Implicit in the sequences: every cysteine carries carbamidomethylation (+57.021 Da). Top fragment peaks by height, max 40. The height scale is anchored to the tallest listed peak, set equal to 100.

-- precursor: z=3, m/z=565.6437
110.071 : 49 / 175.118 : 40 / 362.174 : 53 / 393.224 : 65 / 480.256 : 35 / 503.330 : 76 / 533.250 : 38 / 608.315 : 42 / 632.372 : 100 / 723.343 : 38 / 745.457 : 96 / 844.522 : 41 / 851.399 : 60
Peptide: HGVVSQDQVLESLKR (very high)
Modifications: none; Precursor mass error: -1.1 ppm; Matched intensity: 95%; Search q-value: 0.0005; Measured neutral mass: 1693.909 Da; Order taken from the database: H1-V4, S12-K14
Assignments:
mz,ion
632.37,y(5)
745.46,y(6)
503.33,y(4)
393.22,b(4)
851.40,b(8)
362.17,b(7)^2
110.07,H immonium
608.32,b(6)
844.52,y(7)
175.12,y(1)
723.34,b(7)
480.26,b(5)

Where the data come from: Metaproteomic analysis of biological traces recovered from historical garments to identify proteins from humans, microbes and other organisms. Thirteen textile samples were analysed. Sample conditions: material: biological traces on historical clothing; extract: SDS-PAGE single band, trypsin digest. The peptides result from digestion with trypsin. Spectra from Orbitrap Astral.